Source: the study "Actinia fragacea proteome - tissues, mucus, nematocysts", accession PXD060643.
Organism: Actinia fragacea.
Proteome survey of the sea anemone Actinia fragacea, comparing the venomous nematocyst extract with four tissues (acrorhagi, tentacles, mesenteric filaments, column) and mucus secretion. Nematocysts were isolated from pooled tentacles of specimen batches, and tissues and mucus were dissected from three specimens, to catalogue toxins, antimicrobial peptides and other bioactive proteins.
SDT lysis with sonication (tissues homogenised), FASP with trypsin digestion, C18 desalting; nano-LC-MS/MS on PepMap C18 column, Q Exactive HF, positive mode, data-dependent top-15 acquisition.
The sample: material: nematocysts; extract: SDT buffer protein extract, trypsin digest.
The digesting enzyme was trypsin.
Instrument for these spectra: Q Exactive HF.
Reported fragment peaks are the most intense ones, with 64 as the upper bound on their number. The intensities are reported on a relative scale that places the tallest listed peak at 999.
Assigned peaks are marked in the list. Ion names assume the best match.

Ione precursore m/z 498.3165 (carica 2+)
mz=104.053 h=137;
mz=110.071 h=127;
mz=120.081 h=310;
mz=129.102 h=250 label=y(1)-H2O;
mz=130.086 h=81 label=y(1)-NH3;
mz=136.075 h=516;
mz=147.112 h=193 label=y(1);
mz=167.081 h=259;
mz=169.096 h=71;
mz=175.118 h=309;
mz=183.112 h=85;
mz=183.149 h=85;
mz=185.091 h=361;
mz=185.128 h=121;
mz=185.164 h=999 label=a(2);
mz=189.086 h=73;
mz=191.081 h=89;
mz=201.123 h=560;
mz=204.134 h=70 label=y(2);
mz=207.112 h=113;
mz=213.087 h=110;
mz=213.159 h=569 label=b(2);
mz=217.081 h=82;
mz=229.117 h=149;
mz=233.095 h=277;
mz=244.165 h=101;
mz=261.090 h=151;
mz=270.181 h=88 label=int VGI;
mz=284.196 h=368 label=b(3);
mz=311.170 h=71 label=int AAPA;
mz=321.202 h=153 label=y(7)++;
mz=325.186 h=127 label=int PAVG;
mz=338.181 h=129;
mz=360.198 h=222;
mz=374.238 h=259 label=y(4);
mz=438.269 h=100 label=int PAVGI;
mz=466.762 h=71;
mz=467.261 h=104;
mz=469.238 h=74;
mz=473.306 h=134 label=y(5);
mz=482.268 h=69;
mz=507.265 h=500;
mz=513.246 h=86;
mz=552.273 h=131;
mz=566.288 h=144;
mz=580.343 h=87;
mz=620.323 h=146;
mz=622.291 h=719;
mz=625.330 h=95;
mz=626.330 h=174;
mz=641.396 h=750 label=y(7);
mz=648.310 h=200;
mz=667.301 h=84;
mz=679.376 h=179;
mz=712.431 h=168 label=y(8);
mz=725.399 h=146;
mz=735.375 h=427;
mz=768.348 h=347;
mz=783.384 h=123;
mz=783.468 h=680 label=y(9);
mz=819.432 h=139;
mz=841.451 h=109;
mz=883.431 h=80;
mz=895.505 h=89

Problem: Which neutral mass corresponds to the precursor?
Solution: Evaluating 2 × (m/z − 1.00728) gives 994.618 Da.

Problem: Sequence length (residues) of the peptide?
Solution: Length: 11 residues.

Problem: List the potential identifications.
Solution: VLAAPAVGIGK
Match confidence: very strong, 99%

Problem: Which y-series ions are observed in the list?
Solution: y1, y2, y4, y5, y7, y8 and y9.

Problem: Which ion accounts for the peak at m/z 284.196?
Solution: m/z 284.196 represents b(3), namely the first 3 residues (VLA), charge 1+.